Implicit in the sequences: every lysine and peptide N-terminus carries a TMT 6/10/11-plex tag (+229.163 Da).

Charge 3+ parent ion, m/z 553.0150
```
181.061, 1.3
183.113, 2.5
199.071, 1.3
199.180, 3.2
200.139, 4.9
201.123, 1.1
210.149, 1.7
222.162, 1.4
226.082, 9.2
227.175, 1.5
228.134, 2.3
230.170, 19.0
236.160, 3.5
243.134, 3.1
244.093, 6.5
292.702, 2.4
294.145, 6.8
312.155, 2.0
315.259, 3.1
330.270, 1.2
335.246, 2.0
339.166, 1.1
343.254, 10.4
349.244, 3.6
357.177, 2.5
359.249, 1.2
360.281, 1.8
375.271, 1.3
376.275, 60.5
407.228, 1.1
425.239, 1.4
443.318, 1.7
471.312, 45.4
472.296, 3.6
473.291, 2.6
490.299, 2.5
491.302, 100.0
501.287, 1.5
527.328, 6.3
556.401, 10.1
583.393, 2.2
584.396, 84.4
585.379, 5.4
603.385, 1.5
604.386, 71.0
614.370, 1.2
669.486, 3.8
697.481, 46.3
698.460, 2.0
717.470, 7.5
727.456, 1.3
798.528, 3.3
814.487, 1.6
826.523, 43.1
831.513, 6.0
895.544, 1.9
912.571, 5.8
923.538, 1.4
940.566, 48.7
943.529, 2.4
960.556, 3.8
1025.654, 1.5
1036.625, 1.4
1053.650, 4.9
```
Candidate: IQLIENLLDK
Match probability: 99%
Formula: C70[13C]8H135N15[15N]2O21
Monoisotopic mass: 1656.0228 Da
Share of listed intensity explained: 90%
Cleavages seen: 9 of 9
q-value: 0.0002
Protein: Phosphoglycerate kinase (Pgk, Q01604)
Position in protein: 219-228
Neutral mass: 1656.023 Da
Ions assigned: 199.18 (internal LI-CO); 200.14 (internal NL-CO); 226.08 (internal EN-H2O); 227.18 (internal LI); 228.13 (internal NL); 230.17 (cleaved tag); 243.13 (internal IE); 244.09 (internal EN); 315.26 (a1); 339.17 (internal IEN-H2O); 343.25 (b1); 357.18 (internal IEN); 359.25 (y1-NH3); 376.28 (y1); 443.32 (a2); 471.31 (b2); 473.29 (y2-H2O); 491.30 (y2); 556.40 (a3); 584.40 (b3); 604.39 (y3); 669.49 (a4); 697.48 (b4); 717.47 (y4); 798.53 (a5); 814.49 (y5-NH3); 826.52 (b5); 831.51 (y5); 912.57 (a6); 923.54 (b6-NH3); 940.57 (b6); 943.53 (y6-NH3); 960.56 (y6); 1025.65 (a7); 1036.63 (b7-NH3); 1053.65 (b7)

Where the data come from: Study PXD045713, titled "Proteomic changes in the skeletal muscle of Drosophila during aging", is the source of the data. Sampled organism(s): Drosophila melanogaster. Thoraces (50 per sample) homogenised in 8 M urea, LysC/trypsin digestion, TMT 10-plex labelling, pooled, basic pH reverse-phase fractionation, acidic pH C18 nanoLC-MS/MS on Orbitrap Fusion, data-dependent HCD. Sample conditions: run type: fraction series; strain: w1118; material: thorax (skeletal muscle), male; mixed conditions: age 1 week and 8 weeks; fraction: 13. Protease used: trypsin. Run on Orbitrap Fusion, fragmented with HCD.